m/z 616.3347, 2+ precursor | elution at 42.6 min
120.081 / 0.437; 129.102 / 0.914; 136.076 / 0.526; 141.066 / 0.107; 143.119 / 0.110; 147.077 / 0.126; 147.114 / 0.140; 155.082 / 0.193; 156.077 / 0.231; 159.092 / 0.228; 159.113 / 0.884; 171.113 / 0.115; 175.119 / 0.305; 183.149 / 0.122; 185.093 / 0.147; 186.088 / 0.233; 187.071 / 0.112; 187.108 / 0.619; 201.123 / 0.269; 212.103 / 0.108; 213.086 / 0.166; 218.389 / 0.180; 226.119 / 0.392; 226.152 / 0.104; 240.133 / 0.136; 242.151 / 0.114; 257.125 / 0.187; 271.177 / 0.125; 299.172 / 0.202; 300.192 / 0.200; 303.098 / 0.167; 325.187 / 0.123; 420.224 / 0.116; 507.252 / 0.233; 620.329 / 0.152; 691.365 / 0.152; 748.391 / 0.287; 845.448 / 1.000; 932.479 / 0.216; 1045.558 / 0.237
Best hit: SVLSPGALSGTSR, probability 99%
Mods: none; Elemental formula: C51H90N16O19; Monoisotopic mass: 1230.6568 Da; Precursor mass error: -1.6 ppm; Matched intensity: 53%; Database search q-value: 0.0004; Residues whose order the peaks leave open: S1-V2, G10-S12
Assigned peaks: y9 (845.448), a2 (159.113), b2 (187.108), int. PGA (226.119), y1 (175.119), y8 (748.391), int. LS (201.123), y11 (1045.558), y5 (507.252), y10 (932.479), b3 (300.192), int. PG (155.082), y7 (691.365), y6 (620.329), int. SP (185.093), y4 (420.224), int. GAL (242.151)

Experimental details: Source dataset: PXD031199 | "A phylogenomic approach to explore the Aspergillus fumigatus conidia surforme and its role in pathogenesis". The sample: material: conidial surface peptides (trypsin shaving); medium: potato dextrose agar. The protease used was trypsin. Instrument of acquisition: Q Exactive HF.